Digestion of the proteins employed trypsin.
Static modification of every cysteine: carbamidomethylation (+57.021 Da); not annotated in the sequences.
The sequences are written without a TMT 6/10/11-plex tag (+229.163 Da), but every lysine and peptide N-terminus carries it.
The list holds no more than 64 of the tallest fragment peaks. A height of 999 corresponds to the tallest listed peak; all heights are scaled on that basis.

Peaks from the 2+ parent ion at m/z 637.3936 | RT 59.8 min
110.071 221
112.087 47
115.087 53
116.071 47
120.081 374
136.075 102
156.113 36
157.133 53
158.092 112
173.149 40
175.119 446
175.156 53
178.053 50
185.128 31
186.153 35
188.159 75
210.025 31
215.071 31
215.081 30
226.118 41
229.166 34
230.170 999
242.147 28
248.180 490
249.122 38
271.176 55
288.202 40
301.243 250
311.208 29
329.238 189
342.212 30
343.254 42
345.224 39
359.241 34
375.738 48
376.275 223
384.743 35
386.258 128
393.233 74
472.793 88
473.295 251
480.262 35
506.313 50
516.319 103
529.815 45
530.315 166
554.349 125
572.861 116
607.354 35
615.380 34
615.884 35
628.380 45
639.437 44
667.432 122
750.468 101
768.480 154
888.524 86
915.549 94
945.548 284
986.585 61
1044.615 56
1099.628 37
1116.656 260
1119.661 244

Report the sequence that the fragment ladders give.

For precursor m/z 637.3936 and charge 2+: neutral mass 1272.773 Da.

y series | from C-terminus | start H2O + H+ (19.018):
y1 175.119: +156.101 = R
y2 288.202: +113.083 = L/I
y3 359.241: +71.039 = A
y4 506.313: +147.072 = F
y5 607.354: +101.041 = T
y ion 888.524: +281.170 = a gap (residues unknown)
y ion 945.548: +57.024 = G
From: last y ion; to: whole peptide (MH+); difference: 328.23 = V with the terminal +229.16

b ladder, read from the N-terminal end, beginning with a proton (1.007):
b1 329.238: +328.231 = V with the terminal +229.16
b2 386.258: +57.020 = G
b4 554.349: +168.091 = a gap, perhaps A + P
b5 667.432: +113.083 = L/I
b6 768.480: +101.048 = T
b7 915.549: +147.069 = F
b8 986.585: +71.036 = A
MH+ - H2O - last b ion: 269.18 = a gap, perhaps L/I + R

These singly charged ions give only part of the sequence: VG[gap 168.091]LTFALR. Each L may be isoleucine.

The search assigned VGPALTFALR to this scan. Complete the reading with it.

PA weighs 168.090, for the gap of 168.091.
The whole peptide comes to 1272.776 Da, against 1272.773 measured.

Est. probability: 99%
Fragment annotation: 175.119 (y1) | 288.202 (y2) | 359.241 (y3) | 506.313 (y4) | 607.354 (y5) | 888.524 (y8) | 945.548 (y9) | 329.238 (b1) | 386.258 (b2) | 554.349 (b4) | 667.432 (b5) | 768.480 (b6) | 915.549 (b7) | 986.585 (b8) | 158.092 (y1-NH3) | 271.176 (y2-NH3) | 342.212 (y3-NH3) | 750.468 (b6-H2O) | 301.243 (a1) | 639.437 (a5) | 226.118 (int. GPA) | 112.087 (Imm-R-NH3) | 120.081 (Imm-F) | 230.170 (intact tag)